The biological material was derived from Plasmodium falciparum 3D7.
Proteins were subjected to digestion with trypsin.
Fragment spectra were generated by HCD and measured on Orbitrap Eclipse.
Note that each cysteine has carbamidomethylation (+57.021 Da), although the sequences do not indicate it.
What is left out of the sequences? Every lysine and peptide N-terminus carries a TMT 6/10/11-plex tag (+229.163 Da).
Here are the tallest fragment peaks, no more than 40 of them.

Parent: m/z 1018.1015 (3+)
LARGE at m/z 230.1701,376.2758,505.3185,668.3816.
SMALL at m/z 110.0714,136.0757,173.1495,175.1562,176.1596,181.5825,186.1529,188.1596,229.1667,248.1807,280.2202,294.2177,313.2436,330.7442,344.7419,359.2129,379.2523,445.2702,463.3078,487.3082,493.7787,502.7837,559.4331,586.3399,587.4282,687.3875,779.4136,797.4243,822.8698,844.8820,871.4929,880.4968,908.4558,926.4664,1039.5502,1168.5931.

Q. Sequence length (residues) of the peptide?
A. Residue count: 18.

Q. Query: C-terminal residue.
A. The residue is lysine (K).

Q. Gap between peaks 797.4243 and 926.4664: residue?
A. Measured gap 129.0421 versus residue mass 129.0426: a match to glutamate (E).

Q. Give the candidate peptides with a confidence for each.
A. KTS[Phospho]CS[Phospho]ENNDDDEIEEYEK (high); KT[Phospho]SCS[Phospho]ENNDDDEIEEYEK (very low)

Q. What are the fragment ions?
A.
- y1, 376.2758
- y2, 505.3185
- y3, 668.3816
- y4, 797.4243
- y5, 926.4664
- y6, 1039.5502
- y7, 1168.5931
- b1, 587.4282
- b1^2, 294.2177
- b2^2, 344.7419
- y2-H2O, 487.3082
- y4-H2O, 779.4136
- y5-H2O, 908.4558
- b3-H3PO4^2, 379.2523
- a1, 559.4331
- imm. Y, 136.0757
- whole tag, 230.1701

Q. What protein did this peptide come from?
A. Vacuolar protein sorting-associated protein 33, putative (PF3D7_0935200, Q8I2G8), residues 448 to 465.

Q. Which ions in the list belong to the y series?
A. y1, y2, y3, y4, y5, y6 and y7.